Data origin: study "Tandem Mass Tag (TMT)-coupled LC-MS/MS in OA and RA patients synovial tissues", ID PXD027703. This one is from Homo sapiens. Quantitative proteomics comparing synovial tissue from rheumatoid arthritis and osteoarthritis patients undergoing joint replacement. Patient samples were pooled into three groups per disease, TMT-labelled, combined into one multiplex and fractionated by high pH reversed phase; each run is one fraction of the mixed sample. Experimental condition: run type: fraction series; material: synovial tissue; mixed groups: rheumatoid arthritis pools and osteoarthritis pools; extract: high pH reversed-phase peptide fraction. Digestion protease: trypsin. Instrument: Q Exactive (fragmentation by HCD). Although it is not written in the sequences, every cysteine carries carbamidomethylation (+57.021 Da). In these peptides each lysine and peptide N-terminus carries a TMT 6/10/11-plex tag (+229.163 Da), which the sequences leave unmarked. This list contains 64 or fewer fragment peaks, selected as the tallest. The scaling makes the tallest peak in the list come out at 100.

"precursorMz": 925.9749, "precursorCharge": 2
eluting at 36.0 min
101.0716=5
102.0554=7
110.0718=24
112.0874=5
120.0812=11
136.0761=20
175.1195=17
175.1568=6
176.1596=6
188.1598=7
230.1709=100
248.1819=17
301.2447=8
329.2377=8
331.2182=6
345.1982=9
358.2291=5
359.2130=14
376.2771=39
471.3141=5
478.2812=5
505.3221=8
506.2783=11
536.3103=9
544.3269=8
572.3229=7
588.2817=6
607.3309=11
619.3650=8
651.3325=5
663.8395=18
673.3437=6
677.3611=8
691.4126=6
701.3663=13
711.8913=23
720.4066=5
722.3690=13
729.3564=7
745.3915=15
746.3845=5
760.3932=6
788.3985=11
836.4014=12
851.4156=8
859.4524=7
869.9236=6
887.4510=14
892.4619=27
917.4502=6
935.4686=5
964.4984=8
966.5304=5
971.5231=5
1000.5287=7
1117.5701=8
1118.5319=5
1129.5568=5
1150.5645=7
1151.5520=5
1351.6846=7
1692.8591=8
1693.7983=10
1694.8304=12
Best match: VNEEWLEGECK - 99%
Mods: only the fixed ones
Formula: C75[13C]8H129N17[15N]2O26S
Backbone bonds with an ion: 8 of 10
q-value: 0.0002
Source protein: Neutrophil cytosol factor 2 (NCF2, P19878)
Position in protein: 490-500
Organism: Homo sapiens
Observed mass: 1849.935 Da
Stretches of unproven order: N2-E3, G8-E9
Fragment assignments:
376.2771  y1
536.3103  y2
722.3690  y4
851.4156  y5
964.4984  y6
1150.5645  y7
329.2377  b1
572.3229  b3
701.3663  b4
887.4510  b5
1000.5287  b6
1129.5568  b7
301.2447  a1
544.3269  a3
859.4524  a5
917.4502  p-NH3²⁺
102.0554  Imm-E
230.1709  cleaved tag